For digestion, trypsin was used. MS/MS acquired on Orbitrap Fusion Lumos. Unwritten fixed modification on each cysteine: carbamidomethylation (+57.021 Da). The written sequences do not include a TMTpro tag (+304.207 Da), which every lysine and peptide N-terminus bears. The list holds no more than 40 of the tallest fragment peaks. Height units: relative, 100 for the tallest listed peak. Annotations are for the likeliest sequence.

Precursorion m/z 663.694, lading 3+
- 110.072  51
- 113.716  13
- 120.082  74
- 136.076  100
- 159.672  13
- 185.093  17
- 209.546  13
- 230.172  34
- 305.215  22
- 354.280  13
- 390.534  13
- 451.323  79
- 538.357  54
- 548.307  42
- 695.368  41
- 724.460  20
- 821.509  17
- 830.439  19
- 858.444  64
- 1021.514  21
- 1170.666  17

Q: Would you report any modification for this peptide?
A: No modification to report.

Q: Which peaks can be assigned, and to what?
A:
| m/z | ion |
|---|---|
| 451.323 | y1 +K |
| 538.357 | y2 +S |
| 724.460 | y4 +SV |
| 821.509 | y5 +P |
| 548.307 | b2 +QD |
| 695.368 | b3 +F |
| 858.444 | b4 +Y |
| 1021.514 | b5 +Y |
| 830.439 | a4 |
| 185.093 | internal-PS |
| 120.082 | imm. F |
| 136.076 | imm. Y |
| 305.215 | intact tag |

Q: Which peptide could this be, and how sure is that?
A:
* QDFYYFPSVSK: 99%

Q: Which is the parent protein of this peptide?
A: Metallophosphoesterase domain-containing protein 1 (Mpped1, Q91ZG2), residues 165 to 175.

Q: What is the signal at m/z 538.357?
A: The peak at m/z 538.357 belongs to y2, i.e. the last 2 residues (SK), charge 1+.